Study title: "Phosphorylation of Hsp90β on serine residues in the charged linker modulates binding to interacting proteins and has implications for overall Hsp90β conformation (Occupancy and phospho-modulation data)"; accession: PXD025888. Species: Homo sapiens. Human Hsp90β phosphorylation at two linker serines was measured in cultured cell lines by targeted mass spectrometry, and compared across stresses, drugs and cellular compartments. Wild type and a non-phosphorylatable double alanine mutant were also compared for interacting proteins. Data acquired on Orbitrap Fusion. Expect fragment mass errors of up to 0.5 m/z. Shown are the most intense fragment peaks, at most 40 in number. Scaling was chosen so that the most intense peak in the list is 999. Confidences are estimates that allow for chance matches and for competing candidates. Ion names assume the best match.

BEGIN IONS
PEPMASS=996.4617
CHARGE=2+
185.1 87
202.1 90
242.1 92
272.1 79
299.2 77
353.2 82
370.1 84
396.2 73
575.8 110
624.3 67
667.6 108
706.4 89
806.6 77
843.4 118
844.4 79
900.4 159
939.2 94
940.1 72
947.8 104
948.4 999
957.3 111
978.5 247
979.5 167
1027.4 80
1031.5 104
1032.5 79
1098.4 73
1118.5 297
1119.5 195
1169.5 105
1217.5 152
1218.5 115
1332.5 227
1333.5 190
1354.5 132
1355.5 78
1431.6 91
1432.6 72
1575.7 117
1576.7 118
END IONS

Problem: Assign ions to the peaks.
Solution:
mz,ion
1118.5,y_10
1332.5,y_12
1119.5,y_10 M+1
1333.5,y_12 M+1
900.4,y_8
1217.5,y_11
1576.7,y_15 M+1
843.4,y_7
1575.7,y_15
1218.5,y_11 M+1
1031.5,y_9
1431.6,y_13
202.1,b_2
706.4,y_6
185.1,y_1
844.4,y_7 M+1
1032.5,y_9 M+1

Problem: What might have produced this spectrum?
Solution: NSSQGSVDVSMGHSSFISR[+10.0083]
How sure: 0.99
Not ruled out: none in contention

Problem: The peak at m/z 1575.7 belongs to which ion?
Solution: Assignment for m/z 1575.7: y_15, i.e. the last 15 residues (GSVDVSMGHSSFISR), charge 1+.

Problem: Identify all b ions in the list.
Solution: b2.

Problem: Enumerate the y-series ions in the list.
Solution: y1, y6, y7, y8, y9, y10, y11, y12, y13 and y15.